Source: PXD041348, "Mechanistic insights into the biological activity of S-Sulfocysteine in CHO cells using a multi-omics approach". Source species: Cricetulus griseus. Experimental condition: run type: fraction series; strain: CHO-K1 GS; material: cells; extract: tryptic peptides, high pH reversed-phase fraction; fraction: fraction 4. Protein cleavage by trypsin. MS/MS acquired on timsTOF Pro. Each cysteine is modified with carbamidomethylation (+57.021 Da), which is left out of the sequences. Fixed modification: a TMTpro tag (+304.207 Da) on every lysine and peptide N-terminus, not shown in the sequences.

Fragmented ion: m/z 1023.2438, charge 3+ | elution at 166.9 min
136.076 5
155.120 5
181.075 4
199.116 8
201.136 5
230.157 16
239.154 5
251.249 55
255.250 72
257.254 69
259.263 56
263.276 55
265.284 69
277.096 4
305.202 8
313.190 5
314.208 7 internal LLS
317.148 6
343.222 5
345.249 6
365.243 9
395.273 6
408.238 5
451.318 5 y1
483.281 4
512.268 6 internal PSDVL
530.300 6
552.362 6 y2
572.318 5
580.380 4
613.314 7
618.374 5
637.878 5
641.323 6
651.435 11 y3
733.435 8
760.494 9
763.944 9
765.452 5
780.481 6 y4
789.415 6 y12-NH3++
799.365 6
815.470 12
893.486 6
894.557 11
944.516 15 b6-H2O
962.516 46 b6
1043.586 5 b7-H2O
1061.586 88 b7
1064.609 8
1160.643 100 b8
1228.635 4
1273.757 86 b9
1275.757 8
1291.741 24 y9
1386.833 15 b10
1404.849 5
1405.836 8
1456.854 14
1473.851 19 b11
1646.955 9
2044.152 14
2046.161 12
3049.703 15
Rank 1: LNSNTQVVLLSATMPSDVLEVTK
Assignment confidence: 99%
Mods: only the fixed ones
Molecular formula: C122[13C]14H233N29[15N]4O43S
Theoretical neutral mass: 3066.7132 Da
Mass error: -1.2 ppm
Explained intensity: 39%
Backbone bonds with an ion: 11 of 22
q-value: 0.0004
Observed mass: 3066.710 Da
Residues the ladder does not order: L1-Q6, A12-M14, P15-L19